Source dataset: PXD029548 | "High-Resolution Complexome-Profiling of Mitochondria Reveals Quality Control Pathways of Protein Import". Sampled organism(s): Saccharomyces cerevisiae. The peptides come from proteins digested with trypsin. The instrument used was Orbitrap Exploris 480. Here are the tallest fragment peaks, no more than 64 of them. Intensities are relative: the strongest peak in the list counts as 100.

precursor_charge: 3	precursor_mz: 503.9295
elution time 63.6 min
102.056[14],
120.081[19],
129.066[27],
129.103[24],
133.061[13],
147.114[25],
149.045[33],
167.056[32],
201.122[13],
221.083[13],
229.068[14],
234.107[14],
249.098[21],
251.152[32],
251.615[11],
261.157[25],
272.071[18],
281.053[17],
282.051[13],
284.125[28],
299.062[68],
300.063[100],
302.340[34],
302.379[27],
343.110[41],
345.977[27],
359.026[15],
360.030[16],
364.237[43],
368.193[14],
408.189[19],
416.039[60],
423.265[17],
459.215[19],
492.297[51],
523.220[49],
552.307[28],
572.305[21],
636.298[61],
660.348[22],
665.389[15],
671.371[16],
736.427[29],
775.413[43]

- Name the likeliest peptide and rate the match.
  LHLQPGEVLDM(+15.99)NK [99%]

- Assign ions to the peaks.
  E immonium at 102.056, y_1-H2O at 129.103, y_1 at 147.114, b_2 at 251.152, y_2 at 261.157, internal PGE at 284.125, b_3 at 364.237, y_6^2+ at 368.193, y_3 at 408.189, b_4 at 492.297, y_4 at 523.220, y_5-CH4SO at 572.305, y_5 at 636.298, y_6-CH4SO at 671.371, b_7 at 775.413